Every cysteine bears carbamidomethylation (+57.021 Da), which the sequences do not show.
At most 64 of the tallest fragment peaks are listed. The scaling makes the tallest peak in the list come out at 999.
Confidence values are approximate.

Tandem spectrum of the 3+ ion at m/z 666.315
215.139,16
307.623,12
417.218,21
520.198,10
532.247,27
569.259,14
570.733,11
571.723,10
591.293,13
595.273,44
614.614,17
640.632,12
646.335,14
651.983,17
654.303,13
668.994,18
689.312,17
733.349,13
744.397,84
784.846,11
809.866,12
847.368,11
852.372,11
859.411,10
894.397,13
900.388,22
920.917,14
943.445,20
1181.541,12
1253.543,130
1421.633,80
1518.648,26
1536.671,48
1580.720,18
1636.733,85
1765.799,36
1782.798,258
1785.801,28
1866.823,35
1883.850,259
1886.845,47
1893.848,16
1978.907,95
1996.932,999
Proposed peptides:
1) LTFVDFLTYDVLDQNR with a calcium ion in place of two protons (+37.947 Da); the site is not settled	40%
2) another sequence or form	60%
Neutral mass: 1995.923 Da
Matched peaks:
417.22: y3 +QNR
532.25: y4 +D
744.40: y6 +VL
859.41: y7 +D
1536.67: y12
1782.80: y14 +FV
1883.85: y15 +T
215.14: b2 +LT
1253.54: b10
1580.72: b13 +VLD
1518.65: y12-H2O
809.87: y13-NH3^2+
1765.80: y14-NH3
1866.82: y15-NH3
1996.93: prec

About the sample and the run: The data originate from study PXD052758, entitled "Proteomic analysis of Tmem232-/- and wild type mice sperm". The biological material was derived from Mus musculus. Recorded for this sample: material: sperm from caudal epididymis; time: 8 weeks old; multiplexed genotypes: Tmem232 knockout and wild type. Protein cleavage by trypsin. Data were collected on timsTOF Pro. Multiply charged fragments may be listed at their singly charged m/z, since the data were charge-deconvoluted.